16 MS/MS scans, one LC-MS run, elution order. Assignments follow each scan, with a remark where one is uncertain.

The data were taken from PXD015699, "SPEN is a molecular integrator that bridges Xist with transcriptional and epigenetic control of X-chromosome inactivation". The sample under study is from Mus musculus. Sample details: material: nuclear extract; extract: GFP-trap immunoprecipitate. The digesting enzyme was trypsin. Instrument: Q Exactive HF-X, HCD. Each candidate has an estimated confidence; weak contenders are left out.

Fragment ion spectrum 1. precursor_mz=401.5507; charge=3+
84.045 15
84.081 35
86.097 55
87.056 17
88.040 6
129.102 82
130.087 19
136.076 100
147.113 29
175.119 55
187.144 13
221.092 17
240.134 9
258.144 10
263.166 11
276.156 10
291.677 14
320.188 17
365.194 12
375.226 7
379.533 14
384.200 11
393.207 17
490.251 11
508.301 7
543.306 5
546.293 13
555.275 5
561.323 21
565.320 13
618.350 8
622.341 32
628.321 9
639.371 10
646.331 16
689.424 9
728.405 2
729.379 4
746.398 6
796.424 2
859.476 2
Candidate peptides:
- NQTLQKDVEK (0.99)
Elemental formula: C50H87N15O19
Explained peaks: y1-H2O at 129.10 | imm. L/I at 86.10 | imm. K-NH3 at 84.08 | y1 at 147.11 | y1-NH3 at 130.09 | a1 at 87.06 | imm. E-H2O at 84.05 | y6-NH3^2+ at 365.19 | y4 at 490.25 | y2 at 276.16 | y2-H2O at 258.14 | y5 at 618.35 | y3 at 375.23 | y6 at 746.40 | imm. D at 88.04 | y6-NH3 at 729.38 | y6-H2O at 728.41 | y7 at 859.48

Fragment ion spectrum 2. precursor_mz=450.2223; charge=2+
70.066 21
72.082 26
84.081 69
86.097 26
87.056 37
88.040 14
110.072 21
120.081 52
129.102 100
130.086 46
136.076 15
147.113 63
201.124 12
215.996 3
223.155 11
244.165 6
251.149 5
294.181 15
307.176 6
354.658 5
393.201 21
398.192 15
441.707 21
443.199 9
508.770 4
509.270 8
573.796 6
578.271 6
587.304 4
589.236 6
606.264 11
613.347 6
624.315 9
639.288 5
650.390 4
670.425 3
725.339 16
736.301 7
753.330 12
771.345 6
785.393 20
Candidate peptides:
- NGDRYFK (0.98)
Elemental formula: C40H58N12O12
Explained peaks: y1-H2O at 129.10 | imm. K-NH3 at 84.08 | y1 at 147.11 | imm. F at 120.08 | y1-NH3 at 130.09 | a1 at 87.06 | parent-NH3^2+ at 441.71 | y6^2+ at 393.20 | y6 at 785.39 | a6 at 725.34 | imm. Y at 136.08 | y2 at 294.18 | imm. D at 88.04 | b6 at 753.33 | b5 at 606.26 | b4 at 443.20 | b6-NH3 at 736.30 | y4^2+ at 307.18 | y4 at 613.35 | b5-NH3 at 589.24 | a5 at 578.27

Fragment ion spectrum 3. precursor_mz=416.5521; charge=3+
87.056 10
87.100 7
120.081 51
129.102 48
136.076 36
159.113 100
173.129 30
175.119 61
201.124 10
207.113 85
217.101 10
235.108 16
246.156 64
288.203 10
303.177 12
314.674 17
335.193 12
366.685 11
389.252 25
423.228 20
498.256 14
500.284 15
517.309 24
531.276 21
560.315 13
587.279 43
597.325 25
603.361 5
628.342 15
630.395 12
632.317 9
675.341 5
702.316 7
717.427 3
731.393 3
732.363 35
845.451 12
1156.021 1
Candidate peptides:
- SVCLIGDKEQR (0.99)
Elemental formula: C51H90N16O18S
Explained peaks: a2 at 159.11 | y1 at 175.12 | y6 at 732.36 | y9^2+ at 531.28 | y7^2+ at 423.23 | y4 at 560.32 | y7 at 845.45 | y2 at 303.18 | y6^2+ at 366.69 | y5 at 675.34

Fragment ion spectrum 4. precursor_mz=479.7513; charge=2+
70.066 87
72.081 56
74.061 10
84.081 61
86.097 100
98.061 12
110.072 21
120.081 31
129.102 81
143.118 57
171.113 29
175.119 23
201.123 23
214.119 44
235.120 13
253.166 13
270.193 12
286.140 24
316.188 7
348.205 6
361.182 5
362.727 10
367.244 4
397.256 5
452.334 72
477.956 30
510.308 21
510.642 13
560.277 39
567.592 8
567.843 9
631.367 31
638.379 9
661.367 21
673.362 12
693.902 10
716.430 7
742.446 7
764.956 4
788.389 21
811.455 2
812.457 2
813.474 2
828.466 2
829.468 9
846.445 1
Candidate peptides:
- GLDIAQEGR (0.99)
Elemental formula: C39H67N13O15
Explained peaks: imm. L/I at 86.10 | a2 at 143.12 | y5 at 560.28 | b2 at 171.11 | b3 at 286.14 | y1 at 175.12 | y7 at 788.39 | y6 at 673.36 | y3 at 361.18

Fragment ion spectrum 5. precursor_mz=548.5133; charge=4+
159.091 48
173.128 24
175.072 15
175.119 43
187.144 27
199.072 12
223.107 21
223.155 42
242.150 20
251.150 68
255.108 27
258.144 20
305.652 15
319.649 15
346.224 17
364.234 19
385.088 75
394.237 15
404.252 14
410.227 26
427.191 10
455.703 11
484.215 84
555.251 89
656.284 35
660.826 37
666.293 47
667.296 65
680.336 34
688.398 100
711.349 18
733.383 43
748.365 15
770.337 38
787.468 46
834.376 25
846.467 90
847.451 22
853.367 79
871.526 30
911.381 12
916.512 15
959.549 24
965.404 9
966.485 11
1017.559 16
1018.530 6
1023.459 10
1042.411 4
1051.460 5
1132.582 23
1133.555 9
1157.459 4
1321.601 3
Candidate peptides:
- DRPDATNTGMDTEVGLNKEK (0.99)
Elemental formula: C88H147N27O36S
Explained peaks: y6 at 688.40 | b5 at 555.25 | b4 at 484.22 | y7 at 787.47 | b7 at 770.34 | y12^2+ at 660.83 | b2-NH3 at 255.11 | y10 at 1132.58 | y2-H2O at 258.14 | y13^2+ at 711.35 | y9 at 1017.56 | b6-H2O^2+ at 319.65 | y7^2+ at 394.24 | y8 at 916.51 | y3 at 404.25 | b9-NH3 at 911.38 | b9-H2O^2+ at 455.70 | b8-H2O^2+ at 427.19 | b11-NH3 at 1157.46

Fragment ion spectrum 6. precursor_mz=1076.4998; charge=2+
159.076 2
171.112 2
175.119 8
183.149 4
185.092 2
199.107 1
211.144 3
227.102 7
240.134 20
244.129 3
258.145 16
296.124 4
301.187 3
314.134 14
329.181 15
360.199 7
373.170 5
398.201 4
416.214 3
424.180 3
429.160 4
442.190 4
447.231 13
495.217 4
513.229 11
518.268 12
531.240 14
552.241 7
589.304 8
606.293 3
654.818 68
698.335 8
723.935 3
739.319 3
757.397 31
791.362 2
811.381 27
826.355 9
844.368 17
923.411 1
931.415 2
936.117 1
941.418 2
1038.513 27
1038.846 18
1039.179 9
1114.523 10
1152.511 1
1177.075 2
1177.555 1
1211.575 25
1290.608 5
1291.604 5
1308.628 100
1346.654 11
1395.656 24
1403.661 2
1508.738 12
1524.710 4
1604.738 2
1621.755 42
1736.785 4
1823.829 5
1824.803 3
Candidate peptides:
- ASVASDPESPPGGNEPAAASGQR (0.99)
Elemental formula: C87H138N28O36
Explained peaks: y14 at 1308.63 | y14^2+ at 654.82 | y17 at 1621.76 | y8 at 757.40 | y17^2+ at 811.38 | y13 at 1211.58 | y15 at 1395.66 | b3-H2O at 240.13 | b9 at 844.37 | b3 at 258.15 | b4 at 329.18 | internal-PES at 314.13 | b6 at 531.24 | y4 at 447.23 | y5 at 518.27 | b6-H2O at 513.23 | y12 at 1114.52 | b9-H2O at 826.36 | y15^2+ at 698.34 | y1 at 175.12 | y6 at 589.30 | y3 at 360.20 | internal-PPGGNE at 552.24 | internal-PE at 227.10 | y14-NH3 at 1291.60 | internal-VASD at 373.17 | y14-H2O at 1290.61 | y19 at 1823.83 | b5-H2O at 398.20 | internal-SDPE at 429.16 | y18 at 1736.79 | internal-PES-H2O at 296.12 | y16 at 1524.71 | b5 at 416.21 | a4 at 301.19 | b8-H2O at 739.32 | y13^2+ at 606.29 | y17-NH3 at 1604.74 | b2 at 159.08 | internal-SP at 185.09 | internal-VA at 171.11 | b10 at 941.42 | b13 at 1152.51 | internal-PE-CO at 199.11 | b10-H2O at 923.41

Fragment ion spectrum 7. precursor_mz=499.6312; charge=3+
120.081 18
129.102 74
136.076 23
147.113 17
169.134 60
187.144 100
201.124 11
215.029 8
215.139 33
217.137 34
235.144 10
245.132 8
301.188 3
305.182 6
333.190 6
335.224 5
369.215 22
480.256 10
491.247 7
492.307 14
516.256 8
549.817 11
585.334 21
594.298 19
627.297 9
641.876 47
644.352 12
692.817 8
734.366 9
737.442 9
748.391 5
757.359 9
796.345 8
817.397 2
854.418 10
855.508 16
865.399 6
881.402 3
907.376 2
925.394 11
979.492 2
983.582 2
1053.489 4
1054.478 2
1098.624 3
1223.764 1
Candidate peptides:
- TLLADKGEIRVGPK (0.99)
Elemental formula: C66H117N19O20
Explained peaks: a2 at 187.14 | y1-H2O at 129.10 | y12^2+ at 641.88 | b2 at 215.14 | y11^2+ at 585.33 | y1 at 147.11 | y8 at 855.51 | y9^2+ at 492.31 | y10^2+ at 549.82 | y6^2+ at 335.22 | y3 at 301.19 | y10 at 1098.62
Likely interfering peptide: DRPFKPYNFSAR [z=3] - y3 at 333.19 | y4 at 480.26 | b4 at 516.26 | y5 at 594.30 | b5 at 644.35 | y6 at 757.36 | y7 at 854.42

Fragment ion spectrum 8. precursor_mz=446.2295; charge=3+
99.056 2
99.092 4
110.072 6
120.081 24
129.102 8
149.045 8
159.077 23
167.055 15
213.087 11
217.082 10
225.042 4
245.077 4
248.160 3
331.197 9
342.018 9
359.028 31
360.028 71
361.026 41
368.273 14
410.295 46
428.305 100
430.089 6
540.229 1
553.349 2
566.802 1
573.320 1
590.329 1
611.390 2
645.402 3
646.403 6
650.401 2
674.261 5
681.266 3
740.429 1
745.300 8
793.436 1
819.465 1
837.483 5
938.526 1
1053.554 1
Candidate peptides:
- DAPDTPELLHTK (0.90)
Elemental formula: C58H93N15O21
Explained peaks: a2 at 159.08 | y1-H2O at 129.10 | imm. H at 110.07 | y7 at 837.48 | y2 at 248.16 | y5 at 611.39 | y9 at 1053.55 | y6 at 740.43 | y8 at 938.53 | y7-H2O at 819.47 | y10-H2O^2+ at 566.80

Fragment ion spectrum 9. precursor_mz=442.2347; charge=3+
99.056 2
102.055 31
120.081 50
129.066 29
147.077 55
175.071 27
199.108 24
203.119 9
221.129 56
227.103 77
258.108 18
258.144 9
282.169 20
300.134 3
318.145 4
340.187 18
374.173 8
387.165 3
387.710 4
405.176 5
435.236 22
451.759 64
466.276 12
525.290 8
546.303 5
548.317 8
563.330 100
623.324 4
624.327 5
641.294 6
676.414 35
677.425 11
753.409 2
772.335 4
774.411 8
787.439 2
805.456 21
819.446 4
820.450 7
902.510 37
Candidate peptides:
- SSTFPELPYRK (0.99)
Elemental formula: C61H93N15O18
Explained peaks: y4 at 563.33 | internal-PE at 227.10 | y7^2+ at 451.76 | a2 at 147.08 | imm. F at 120.08 | y7 at 902.51 | y5 at 676.41 | imm. E at 102.06 | b2 at 175.07 | internal-PE-CO at 199.11 | y6 at 805.46 | y4^2+ at 282.17 | internal-PEL at 340.19 | b3-H2O at 258.11 | y3 at 466.28 | y8^2+ at 525.29 | internal-FPE at 374.17 | y4-NH3 at 546.30 | b4-H2O at 405.18 | y6-H2O at 787.44

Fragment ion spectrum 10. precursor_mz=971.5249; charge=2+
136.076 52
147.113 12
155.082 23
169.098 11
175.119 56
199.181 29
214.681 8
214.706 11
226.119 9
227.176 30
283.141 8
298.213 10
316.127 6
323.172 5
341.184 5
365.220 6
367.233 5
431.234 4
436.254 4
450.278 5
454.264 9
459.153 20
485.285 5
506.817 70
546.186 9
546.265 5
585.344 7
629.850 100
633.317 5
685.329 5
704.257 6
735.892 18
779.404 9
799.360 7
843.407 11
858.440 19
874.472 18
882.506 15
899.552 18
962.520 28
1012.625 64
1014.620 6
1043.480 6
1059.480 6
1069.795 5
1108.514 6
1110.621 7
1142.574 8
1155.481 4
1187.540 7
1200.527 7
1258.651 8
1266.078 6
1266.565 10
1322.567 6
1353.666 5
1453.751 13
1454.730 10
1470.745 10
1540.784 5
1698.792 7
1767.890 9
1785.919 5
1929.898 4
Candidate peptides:
- IIASSPDMDLPTVSALRR (0.90)
Elemental formula: C83H144N24O27S
Explained peaks: y11^2+ at 629.85 | y9^2+ at 506.82 | y9 at 1012.63 | y1 at 175.12 | b2 at 227.18 | a2 at 199.18 | parent-H2O^2+ at 962.52 | internal-PDMD at 459.15 | y16^2+ at 858.44 | y8 at 899.55 | y13^2+ at 735.89 | y8-NH3 at 882.51 | y13-NH3 at 1453.75 | b3 at 298.21 | y14^2+ at 779.40 | b5-H2O at 454.26 | y5-NH3 at 585.34 | y10-NH3 at 1110.62 | b4-H2O at 367.23 | y14-NH3 at 1540.78

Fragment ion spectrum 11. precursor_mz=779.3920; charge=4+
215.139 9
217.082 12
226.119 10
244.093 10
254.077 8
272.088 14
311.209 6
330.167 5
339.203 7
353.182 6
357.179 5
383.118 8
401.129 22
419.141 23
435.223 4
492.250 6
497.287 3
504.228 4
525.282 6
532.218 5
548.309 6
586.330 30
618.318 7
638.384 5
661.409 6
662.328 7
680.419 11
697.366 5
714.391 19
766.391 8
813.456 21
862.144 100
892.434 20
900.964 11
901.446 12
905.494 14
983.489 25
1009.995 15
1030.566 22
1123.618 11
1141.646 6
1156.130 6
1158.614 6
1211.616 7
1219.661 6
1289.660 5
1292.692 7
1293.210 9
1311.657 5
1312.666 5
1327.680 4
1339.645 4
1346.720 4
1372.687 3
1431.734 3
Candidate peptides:
- NIERINNEIDQLMNQMQQIETQQRK (0.90)
Elemental formula: C127H216N42O45S2
Explained peaks: b8 at 983.49 | y8 at 1030.57 | y16^2+ at 1010.00 | y12^2+ at 766.39 | b10 at 1211.62 | b8^2+ at 492.25 | y9 at 1158.61 | y10 at 1289.66 | b3 at 357.18 | b11 at 1339.65

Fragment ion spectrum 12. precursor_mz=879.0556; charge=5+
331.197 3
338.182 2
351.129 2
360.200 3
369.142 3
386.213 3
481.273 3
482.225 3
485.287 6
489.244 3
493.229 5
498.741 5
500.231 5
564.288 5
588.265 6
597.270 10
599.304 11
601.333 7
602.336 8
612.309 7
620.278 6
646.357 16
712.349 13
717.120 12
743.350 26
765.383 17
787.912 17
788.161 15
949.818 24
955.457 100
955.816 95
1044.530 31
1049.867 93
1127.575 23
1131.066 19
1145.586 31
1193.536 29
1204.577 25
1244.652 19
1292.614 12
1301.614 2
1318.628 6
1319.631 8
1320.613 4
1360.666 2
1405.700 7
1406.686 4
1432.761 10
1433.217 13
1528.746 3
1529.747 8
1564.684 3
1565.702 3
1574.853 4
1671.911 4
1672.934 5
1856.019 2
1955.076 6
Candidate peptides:
- ILGFSQPDSSLVPSVPAVSVHRDEQNLLLVHTPDMPENPR (0.60)
Explained peaks: y28^3+ at 1049.87 | b11 at 1145.59 | y10 at 1193.54 | y6 at 743.35 | b11-H2O at 1127.58 | b12 at 1244.65 | b6 at 646.36 | y11 at 1292.61 | internal-PDSSLV at 599.30 | y10^2+ at 597.27 | y12 at 1405.70 | y5 at 612.31 | y10-H2O^2+ at 588.27 | internal-PDSSL at 500.23 | y3 at 386.21 | internal-VHT at 338.18

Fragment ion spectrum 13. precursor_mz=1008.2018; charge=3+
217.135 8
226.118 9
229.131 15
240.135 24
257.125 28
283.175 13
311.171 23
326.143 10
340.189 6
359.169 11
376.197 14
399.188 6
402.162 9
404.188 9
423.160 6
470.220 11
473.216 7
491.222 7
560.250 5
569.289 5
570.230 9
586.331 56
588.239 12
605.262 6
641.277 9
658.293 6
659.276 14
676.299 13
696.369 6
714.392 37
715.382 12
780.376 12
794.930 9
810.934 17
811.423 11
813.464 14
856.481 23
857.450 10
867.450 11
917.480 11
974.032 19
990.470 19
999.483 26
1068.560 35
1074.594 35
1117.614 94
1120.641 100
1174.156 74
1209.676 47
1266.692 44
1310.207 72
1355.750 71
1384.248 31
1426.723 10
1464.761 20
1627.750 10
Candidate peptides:
- AGGAFSNALSSLNVLRPGEIPDAAFIHAAR (0.90)
Elemental formula: C134H212N40O40
Explained peaks: y21^2+ at 1117.61 | y22^2+ at 1174.16 | y25^2+ at 1310.21 | y23^2+ at 1209.68 | y24^2+ at 1266.69 | y6 at 714.39 | y10 at 1068.56 | b4 at 257.13 | y8 at 856.48 | y14 at 1464.76 | y18^2+ at 974.03 | y15^2+ at 810.93 | y2-NH3 at 229.13 | a5 at 376.20 | b8-NH3 at 659.28 | b8 at 676.30 | b7-NH3 at 588.24 | b5 at 404.19 | b6 at 491.22 | b6-H2O at 473.22 | internal-EIP at 340.19 | b8-H2O at 658.29 | b7 at 605.26

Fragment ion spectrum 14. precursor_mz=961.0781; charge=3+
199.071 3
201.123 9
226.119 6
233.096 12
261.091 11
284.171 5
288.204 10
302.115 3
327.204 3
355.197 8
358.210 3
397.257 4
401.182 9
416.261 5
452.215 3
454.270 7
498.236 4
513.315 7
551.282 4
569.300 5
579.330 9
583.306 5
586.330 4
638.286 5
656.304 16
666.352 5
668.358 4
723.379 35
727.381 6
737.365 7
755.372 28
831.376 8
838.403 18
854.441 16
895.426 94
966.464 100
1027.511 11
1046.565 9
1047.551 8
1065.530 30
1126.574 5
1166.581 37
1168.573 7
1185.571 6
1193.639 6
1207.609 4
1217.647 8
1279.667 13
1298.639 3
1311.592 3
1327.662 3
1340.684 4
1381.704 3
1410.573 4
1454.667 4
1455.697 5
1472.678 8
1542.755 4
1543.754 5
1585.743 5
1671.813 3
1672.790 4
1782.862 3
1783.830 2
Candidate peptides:
- MESCTEEAAEEESDFFNSFTTVLHK (0.90)
Elemental formula: C123H181N29O47S2
Explained peaks: a2 at 233.10 | b2 at 261.09 | y9 at 1046.57 | y10 at 1193.64 | y2 at 284.17 | y13 13C at 1543.75 | y13 at 1542.76 | y3 at 397.26 | y11 at 1340.68 | y14 at 1671.81 | y15-H2O at 1782.86 | y15-NH3 at 1783.83

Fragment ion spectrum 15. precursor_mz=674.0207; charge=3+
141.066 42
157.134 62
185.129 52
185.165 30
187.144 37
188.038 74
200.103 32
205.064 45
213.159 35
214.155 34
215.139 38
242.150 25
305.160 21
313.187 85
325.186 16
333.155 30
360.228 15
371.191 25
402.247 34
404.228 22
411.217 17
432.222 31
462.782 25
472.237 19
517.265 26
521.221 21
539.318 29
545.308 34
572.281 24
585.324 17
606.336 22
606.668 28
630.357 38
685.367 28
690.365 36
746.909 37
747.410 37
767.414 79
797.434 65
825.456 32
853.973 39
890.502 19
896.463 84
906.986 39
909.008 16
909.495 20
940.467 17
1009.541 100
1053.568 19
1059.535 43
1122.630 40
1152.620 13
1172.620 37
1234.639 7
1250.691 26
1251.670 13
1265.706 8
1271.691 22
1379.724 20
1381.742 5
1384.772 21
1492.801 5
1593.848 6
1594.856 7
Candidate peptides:
- GM(ox)GGAFVLVLYDEIKKYT (0.90)
Elemental formula: C94H146N20O27S
Explained peaks: b2 at 205.06 | y8 at 1059.54 | b2-CH4SO at 141.07 | y9 at 1172.62 | y4 at 539.32 | b8-CH4SO at 685.37 | b7-CH4SO at 572.28 | y10 at 1271.69 | y11 at 1384.77
Likely interfering peptide: LAQLTLEQILEHLDNLR [z=3] - b2 at 185.13 | b3 at 313.19 | y3 at 402.25 | y5 at 630.36 | y6 at 767.41 | y7 at 896.46 | y8 at 1009.54 | y9 at 1122.63 | y10 at 1250.69 | y11 at 1379.72

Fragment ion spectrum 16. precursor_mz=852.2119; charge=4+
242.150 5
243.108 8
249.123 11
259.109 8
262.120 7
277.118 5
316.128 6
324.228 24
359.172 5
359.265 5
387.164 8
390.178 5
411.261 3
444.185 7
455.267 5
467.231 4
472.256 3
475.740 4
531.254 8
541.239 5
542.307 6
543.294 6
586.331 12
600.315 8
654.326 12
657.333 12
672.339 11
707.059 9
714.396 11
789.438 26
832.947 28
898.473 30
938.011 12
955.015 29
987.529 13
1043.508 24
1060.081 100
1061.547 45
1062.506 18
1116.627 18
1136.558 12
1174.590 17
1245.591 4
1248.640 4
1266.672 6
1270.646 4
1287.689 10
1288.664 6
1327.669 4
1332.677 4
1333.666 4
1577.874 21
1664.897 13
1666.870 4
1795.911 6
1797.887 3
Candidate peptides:
- EFGAGPLFNQILPLLMSPTLEDQERHLLVK (0.90)
Elemental formula: C156H249N39O44S
Explained peaks: y18^2+ at 1060.08 | y15^2+ at 898.47 | y16^2+ at 955.02 | y14^2+ at 832.95 | y13^2+ at 789.44 | b10-H2O at 1043.51 | internal-ILP at 324.23 | y13 at 1577.87 | y19^2+ at 1116.63 | b11 at 1174.59 | y14 at 1664.90 | b7-H2O at 654.33 | b7 at 672.34 | a2 at 249.12 | b12 at 1287.69 | y18^3+ at 707.06 | internal-NQ at 243.11 | b2-H2O at 259.11 | internal-PLFNQ at 600.32 | b4-H2O at 387.16 | internal-FN at 262.12 | b5-H2O at 444.19 | y10 at 1266.67 | b3-H2O at 316.13 | internal-FNQ at 390.18 | y3 at 359.27 | b6-H2O at 541.24 | internal-PLLM at 455.27 | b2 at 277.12 | internal-QI at 242.15 | b12-NH3 at 1270.65 | internal-PLFN at 472.26